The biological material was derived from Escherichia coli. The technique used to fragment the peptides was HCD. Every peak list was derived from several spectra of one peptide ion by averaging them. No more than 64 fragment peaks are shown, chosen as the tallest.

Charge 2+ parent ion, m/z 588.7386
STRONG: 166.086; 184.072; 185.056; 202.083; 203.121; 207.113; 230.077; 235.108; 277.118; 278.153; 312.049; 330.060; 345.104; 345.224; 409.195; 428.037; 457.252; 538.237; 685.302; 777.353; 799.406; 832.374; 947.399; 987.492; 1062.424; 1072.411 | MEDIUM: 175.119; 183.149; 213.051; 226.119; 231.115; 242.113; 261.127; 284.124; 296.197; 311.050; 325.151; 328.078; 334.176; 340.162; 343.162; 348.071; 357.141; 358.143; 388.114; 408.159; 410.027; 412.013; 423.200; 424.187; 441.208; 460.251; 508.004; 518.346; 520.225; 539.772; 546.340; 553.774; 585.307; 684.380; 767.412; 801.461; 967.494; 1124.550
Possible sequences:
#1 NDDFFEMMK	0.99
Mods: none | Intensity explained: 36% | Bond coverage: 7 of 8 | Protein: Transcription termination factor Rho (rho, P0AG30) | Residues: 409-417 | Organism: Escherichia coli | Order taken from the database: M8-K9
Assigned peaks: {"278.153": "y2", "409.195": "y3", "538.237": "y4", "685.302": "y5", "832.374": "y6", "947.399": "y7", "1062.424": "y8", "230.077": "b2", "345.104": "b3", "261.127": "y2-NH3", "520.225": "y4-H2O", "213.051": "b2-NH3", "328.078": "b3-NH3", "202.083": "a2", "408.159": "internal-FEM", "424.187": "internal-FFE"}